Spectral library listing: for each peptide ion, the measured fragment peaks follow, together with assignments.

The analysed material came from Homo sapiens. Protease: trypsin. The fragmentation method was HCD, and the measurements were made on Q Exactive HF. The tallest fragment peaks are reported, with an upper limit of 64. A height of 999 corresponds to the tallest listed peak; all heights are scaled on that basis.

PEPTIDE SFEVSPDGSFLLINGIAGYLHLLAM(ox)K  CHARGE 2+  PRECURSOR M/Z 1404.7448
- 207.1132  308 = a2
- 235.1075  457 = b2
- 272.1717  168
- 294.1482  150 = y2
- 364.1510  767 = b3
- 365.1904  244 = y3
- 463.2195  181 = b4
- 478.2716  202 = y4
- 550.2513  235 = b5
- 591.3524  212 = y5
- 617.2969  274 = int(PDGSFL)
- 728.4125  362 = y6
- 730.3817  316
- 799.4024  151
- 817.4119  175
- 841.4921  176 = y7
- 843.4622  154
- 939.5096  174
- 997.5742  172
- 1035.4481  158 = b10-H2O
- 1045.5406  169
- 1052.6050  242
- 1061.5822  369 = y9
- 1068.6364  248
- 1069.6097  154
- 1098.1079  165
- 1130.1282  348
- 1130.6143  442
- 1132.6158  476 = y10
- 1148.5342  156 = b11-H2O
- 1166.5475  184 = b11
- 1174.1372  225
- 1201.6748  184
- 1238.7339  262 = y12-CH4SO
- 1261.6180  163 = b12-H2O
- 1279.6232  229 = b12
- 1302.7219  455 = y12
- 1329.6727  176
- 1352.1793  165
- 1352.7548  635
- 1353.7808  324
- 1360.6820  186
- 1361.2035  244
- 1372.7183  219
- 1373.2722  243
- 1373.7159  226
- 1374.7025  212 = b13-H2O
- 1382.7041  152
- 1416.7684  999 = y13
- 1418.7554  150
- 1465.8566  451 = y14-CH4SO
- 1529.8485  695 = y14
- 1578.9486  328
- 1579.9305  228
- 1642.9360  553 = y15
- 1692.0161  168 = y16-CH4SO
- 1756.0139  340 = y16
- 1983.0979  165
- 2047.1361  170 = y19
- 2195.2383  390
- 2196.2109  407
- 2259.2791  508
- 2260.2310  512
- 2346.2510  167 = y22
Match confidence: high

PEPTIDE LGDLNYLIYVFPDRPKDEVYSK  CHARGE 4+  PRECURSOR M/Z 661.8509
- 199.1807  124
- 201.1237  197 = int(DL-CO)
- 219.1498  149
- 228.1344  133 = int(LN)
- 229.1183  128 = int(DL)
- 233.1655  177
- 234.1452  407 = y2
- 235.1447  288 = int(YV-CO)
- 249.1599  169 = int(YL-CO)
- 261.1599  173
- 262.1510  244
- 263.1389  230 = int(YV)
- 277.1560  216 = int(YL)
- 286.1409  194 = b3
- 391.1982  199 = int(LNY)
- 397.2091  273 = y3
- 515.2539  160
- 561.2983  116 = y9²⁺
- 563.2465  127
- 604.9510  136
- 622.2957  210
- 625.3179  213 = y5
- 631.3072  195
- 658.3278  120 = b6-H2O
- 658.8300  122 = y11-NH3²⁺
- 659.3043  273 = b6-NH3
- 667.3408  999 = y11²⁺
- 676.3336  408 = b6
- 686.9128  121
- 699.3836  231
- 705.3174  227
- 735.3778  173
- 740.8755  944 = y12²⁺
- 744.3844  140
- 761.4195  192 = a7
- 772.3881  279 = b7-NH3
- 789.4147  324 = b7
- 790.4124  843 = y13²⁺
- 791.9825  578
- 816.4157  196
- 862.4522  196
- 863.4448  186
- 868.4123  117
- 871.9410  970 = y14²⁺
- 902.4984  254 = b8
- 906.9285  124
- 907.4323  179
- 915.4851  135
- 928.4832  583 = y15²⁺
- 937.4760  131
- 949.4885  116
- 985.0172  145 = y16²⁺
- 985.5222  242 = y16²⁺ isotope
- 1062.5684  252
- 1066.5519  125 = y17²⁺
- 1084.5438  136
- 1100.5378  210
- 1109.5780  159
- 1154.6597  120
- 1247.6031  205
- 1333.6864  234 = y11
- 1334.6603  211
- 1346.6636  148
- 1347.6836  126
Match confidence: high

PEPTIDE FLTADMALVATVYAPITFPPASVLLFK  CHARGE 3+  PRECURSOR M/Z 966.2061
- 211.1438  95 = int(PI)
- 233.1648  138 = a2
- 251.1028  51
- 254.1503  42
- 261.1596  107 = b2
- 276.1671  36
- 294.1816  217 = y2
- 312.1920  120 = int(PIT)
- 394.1241  89
- 415.2332  38 = b4-H2O
- 452.2495  38 = int(PPASV)
- 459.2588  35 = int(PITF)
- 465.1617  87
- 486.3012  145 = y9²⁺
- 512.2278  49
- 520.2365  40
- 520.3477  37 = y4
- 558.7917  85
- 565.3375  72 = int(PPASVL)
- 578.2467  67
- 599.3181  36
- 601.3083  41
- 603.2814  35
- 608.3269  93
- 633.3227  72
- 678.4200  102
- 684.3435  35
- 702.3489  53
- 715.4227  39 = y13²⁺
- 732.3488  57 = b7-H2O
- 750.3480  72 = b7
- 819.4175  68
- 821.4088  35
- 825.4826  82
- 845.4237  64 = b8-H2O
- 849.4144  38
- 856.4180  52
- 863.4342  121 = b8
- 874.5475  108 = y8
- 906.4518  125
- 920.4713  35
- 944.4902  54 = b9-H2O
- 955.4952  57
- 962.5021  102 = b9
- 971.5919  999 = y9
- 977.4900  115
- 1033.5344  68 = b10
- 1105.5486  68
- 1116.5823  113 = b11-H2O
- 1118.6615  229 = y10
- 1134.5797  39 = b11
- 1215.6472  76 = b12-H2O
- 1216.6154  73
- 1217.6023  35
- 1219.7100  252 = y11
- 1233.6027  84
- 1234.6249  54
- 1332.7997  41 = y12
- 1346.6932  60
- 1429.8478  468 = y13
- 1500.8966  53 = y14
- 1501.8813  39
- 1546.8187  53 = b15-H2O
- 1663.9653  51 = y15
Match confidence: high

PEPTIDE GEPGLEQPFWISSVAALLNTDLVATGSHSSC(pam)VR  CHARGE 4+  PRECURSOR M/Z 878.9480
- 260.1964  97
- 284.1967  125 = int(LVA)
- 397.2077  180 = int(EPGL)
- 444.2080  96 = int(LNTD)
- 449.2202  97
- 454.2312  149 = b5
- 478.2338  92
- 525.2682  256 = int(PGLEQ)
- 534.7780  107
- 535.2746  126 = y4
- 583.2712  268 = b6
- 622.2974  173 = y5
- 644.3215  148 = y12²⁺
- 662.3391  144
- 701.8383  105 = y13²⁺
- 707.3650  111
- 711.3291  241 = b7
- 752.3704  180 = y14²⁺
- 752.8609  111
- 759.3481  143 = y6
- 769.3900  146
- 800.3858  184 = y15-H2O²⁺
- 809.3886  463 = y15²⁺
- 846.3904  120 = y7
- 851.4288  100
- 856.9141  149 = y16-H2O²⁺
- 857.4245  238 = y16-NH3²⁺
- 865.9264  443 = y16²⁺
- 903.4163  410 = y8
- 913.9535  104 = y17-NH3²⁺
- 921.4632  130
- 922.4738  417 = y17²⁺
- 949.9757  95
- 955.4604  424 = b9
- 957.9872  362 = y18²⁺
- 984.5009  101 = y19-H2O²⁺
- 993.5085  437 = y19²⁺
- 994.4972  140
- 1003.5328  151
- 1004.4553  535 = y9
- 1035.5986  122
- 1061.5343  121
- 1068.5543  191
- 1069.5416  93
- 1075.4941  999 = y10
- 1130.5734  169
- 1141.5341  354 = b10
- 1174.5690  452 = y11
- 1175.5579  238
- 1192.6055  226
- 1193.6058  597
- 1194.6079  780
- 1196.5962  126
- 1224.6168  134
- 1254.6219  145 = b11
- 1287.6489  195 = y12
- 1340.6713  107
- 1341.6812  220
- 1359.7456  98
- 1402.6813  193 = y13
- 1410.6558  141 = b13-H2O
- 1503.7279  129 = y14
- 1617.7638  112 = y15
- 1618.7620  132 = y15 isotope
Match confidence: high